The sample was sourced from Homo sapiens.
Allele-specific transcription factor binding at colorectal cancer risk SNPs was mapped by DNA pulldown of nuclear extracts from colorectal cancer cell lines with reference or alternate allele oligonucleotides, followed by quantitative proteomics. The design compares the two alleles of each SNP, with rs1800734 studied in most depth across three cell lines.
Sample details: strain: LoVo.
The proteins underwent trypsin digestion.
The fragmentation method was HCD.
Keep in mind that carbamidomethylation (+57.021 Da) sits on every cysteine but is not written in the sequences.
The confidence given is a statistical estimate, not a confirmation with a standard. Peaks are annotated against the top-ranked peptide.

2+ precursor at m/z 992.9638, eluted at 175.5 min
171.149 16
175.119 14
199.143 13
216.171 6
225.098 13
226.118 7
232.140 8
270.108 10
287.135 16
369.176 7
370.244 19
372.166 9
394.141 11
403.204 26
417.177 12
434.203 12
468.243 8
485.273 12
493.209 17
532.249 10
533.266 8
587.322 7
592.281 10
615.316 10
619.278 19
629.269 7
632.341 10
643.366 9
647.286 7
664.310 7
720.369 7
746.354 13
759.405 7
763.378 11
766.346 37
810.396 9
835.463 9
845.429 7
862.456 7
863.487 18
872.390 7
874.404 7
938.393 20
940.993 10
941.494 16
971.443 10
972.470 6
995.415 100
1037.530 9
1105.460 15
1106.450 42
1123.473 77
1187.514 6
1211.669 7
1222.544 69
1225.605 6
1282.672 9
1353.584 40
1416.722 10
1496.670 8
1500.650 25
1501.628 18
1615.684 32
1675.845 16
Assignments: y1 +R (175.119); y2 +G (232.140); y4 +GN (403.204); y5 +E (532.249); y6 +S (619.278); y7 +F (766.346); y9 +GD (938.393); y10 +G (995.415); y11 +Q (1123.473); y12 +V (1222.544); y13 +M (1353.584); y14 +F (1500.650); y15 +D (1615.684); y16++ +K (872.390); b3 +(+43.01)-VVK (370.244); b4 +D (485.273); b5 +F (632.341); b6 +M (763.378); y11-H2O (1105.460); y11-NH3 (1106.450); b4-NH3 (468.243); b5-NH3 (615.316); b6-NH3 (746.354); b7-NH3 (845.429); internal DFM (394.141); internal DFMV (493.209)
Top hit: (+43.01)-VVKDFMVQGGDFSEGNGR
How sure: firm, 99%
PTMs: carbamylation on the N-terminus | Molecular formula: C84H129N25O29S | Calculated mass: 1983.9109 Da | Matched intensity: 64% | Taxon: Homo sapiens | Order not fixed by the main ion series: V1-V2, G10-D11, G15-N16